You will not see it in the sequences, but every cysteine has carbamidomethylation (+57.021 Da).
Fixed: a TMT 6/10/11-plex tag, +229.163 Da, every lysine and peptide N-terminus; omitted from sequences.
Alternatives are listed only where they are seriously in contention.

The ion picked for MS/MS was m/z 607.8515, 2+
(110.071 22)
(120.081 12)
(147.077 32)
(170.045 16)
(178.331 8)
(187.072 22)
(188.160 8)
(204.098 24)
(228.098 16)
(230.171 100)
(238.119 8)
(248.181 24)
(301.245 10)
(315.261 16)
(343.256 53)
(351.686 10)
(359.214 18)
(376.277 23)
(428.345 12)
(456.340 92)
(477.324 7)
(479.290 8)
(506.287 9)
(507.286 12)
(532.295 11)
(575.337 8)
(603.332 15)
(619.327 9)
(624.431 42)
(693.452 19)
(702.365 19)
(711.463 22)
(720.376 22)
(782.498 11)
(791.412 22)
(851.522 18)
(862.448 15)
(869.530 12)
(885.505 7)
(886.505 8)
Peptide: LIPASASAAGQ, 0.99
Modifications: only the fixed ones
Calculated mass: 1213.6869 Da
Observed mass: 1213.688 Da
Order not fixed by the main ion series: P3-A4
Fragment matches: 147.077 is y1, 187.072 is y2-NH3, 204.098 is y2, 230.171 is intact tag, 315.261 is a1, 343.256 is b1, 428.345 is a2, 456.340 is b2, 624.431 is b4, 693.452 is b5-H2O, 711.463 is b5, 782.498 is b6, 851.522 is b7-H2O, 869.530 is b7

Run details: The material is from Homo sapiens. Recorded for this sample: material: lower extremity artery. Enzyme: trypsin. Fragment spectra were generated by HCD and measured on TripleTOF 5600.